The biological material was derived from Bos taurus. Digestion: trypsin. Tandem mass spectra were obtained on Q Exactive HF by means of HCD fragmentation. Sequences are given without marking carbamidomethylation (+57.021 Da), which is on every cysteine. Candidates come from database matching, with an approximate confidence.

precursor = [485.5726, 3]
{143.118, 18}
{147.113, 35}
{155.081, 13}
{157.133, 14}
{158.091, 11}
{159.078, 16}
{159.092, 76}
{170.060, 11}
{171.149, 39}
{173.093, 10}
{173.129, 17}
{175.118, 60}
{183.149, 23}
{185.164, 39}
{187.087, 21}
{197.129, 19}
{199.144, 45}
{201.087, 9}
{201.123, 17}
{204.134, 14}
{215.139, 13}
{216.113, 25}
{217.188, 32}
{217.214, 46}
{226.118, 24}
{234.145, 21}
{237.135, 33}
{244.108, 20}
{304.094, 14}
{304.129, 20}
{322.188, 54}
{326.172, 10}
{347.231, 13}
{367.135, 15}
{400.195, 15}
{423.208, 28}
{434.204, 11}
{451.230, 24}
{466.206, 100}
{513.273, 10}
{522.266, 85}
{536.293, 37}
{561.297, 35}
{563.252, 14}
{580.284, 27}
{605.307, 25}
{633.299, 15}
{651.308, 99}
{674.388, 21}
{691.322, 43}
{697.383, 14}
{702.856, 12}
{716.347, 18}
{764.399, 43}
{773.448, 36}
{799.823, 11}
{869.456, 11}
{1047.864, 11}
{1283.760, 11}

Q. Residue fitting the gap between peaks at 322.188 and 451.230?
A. The step is 129.042; glutamate (E) has residue mass 129.043 and matches it.

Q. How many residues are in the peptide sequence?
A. Residues: 12.

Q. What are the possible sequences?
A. VHNDPQLEAEFR
Confidence in the match: confident, 99%

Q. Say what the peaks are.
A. 175.12 is y1 +R; 322.19 is y2 +F; 451.23 is y3 +E; 226.12 is y3(2+); 522.27 is y4 +A; 651.31 is y5 +E; 764.40 is y6 +L; 237.14 is b2 +VH; 466.21 is b4 +ND; 563.25 is b5 +P; 691.32 is b6 +Q; 158.09 is y1-17; 434.20 is y3-17; 633.30 is y5-18; 367.14 is internal-HND

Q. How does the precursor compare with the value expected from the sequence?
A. The theoretical m/z is 485.5723, which gives an error of +0.7 ppm.